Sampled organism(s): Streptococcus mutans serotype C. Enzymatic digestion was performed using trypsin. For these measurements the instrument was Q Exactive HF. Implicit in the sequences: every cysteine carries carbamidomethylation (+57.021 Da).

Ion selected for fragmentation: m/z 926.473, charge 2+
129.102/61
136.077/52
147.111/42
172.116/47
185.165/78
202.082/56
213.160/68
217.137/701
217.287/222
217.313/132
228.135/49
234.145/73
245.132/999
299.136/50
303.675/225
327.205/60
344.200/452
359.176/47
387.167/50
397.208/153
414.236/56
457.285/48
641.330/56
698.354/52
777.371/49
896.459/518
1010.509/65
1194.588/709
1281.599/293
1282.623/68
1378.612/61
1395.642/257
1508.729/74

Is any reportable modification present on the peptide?
None.

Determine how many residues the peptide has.
17 residues long.

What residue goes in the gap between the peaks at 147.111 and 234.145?
Taking the difference yields 87.034, in agreement with serine (S), residue mass 87.032.

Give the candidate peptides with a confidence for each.
#1 MIVLNSPSNPTGMIYSK: 0.99

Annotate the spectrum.
y1-H2O = 129.102, imm. Y = 136.077, y1 = 147.111, IV-CO internal = 185.165, NS internal = 202.082, IV internal = 213.160, a2 = 217.137, LN internal = 228.135, y2 = 234.145, b2 = 245.132, NSP internal = 299.136, VLN internal = 327.205, b3 = 344.200, PTGM internal = 387.167, y3 = 397.208, VLNS internal = 414.236, b4 = 457.285, y5 = 641.330, y6 = 698.354, y8 = 896.459, y9 = 1010.509, y11 = 1194.588, y12 = 1281.599, y13-NH3 = 1378.612, y13 = 1395.642, y14 = 1508.729

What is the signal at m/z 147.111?
m/z 147.111 is y1: the last residue (K), charge 1+.

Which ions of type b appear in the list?
b2, b3 and b4.

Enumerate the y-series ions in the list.
y1, y2, y3, y5, y6, y8, y9, y11, y12, y13 and y14.

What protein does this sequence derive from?
Asparagine--oxo-acid transaminase (aspB, Q8DTM1), residues 168 to 184.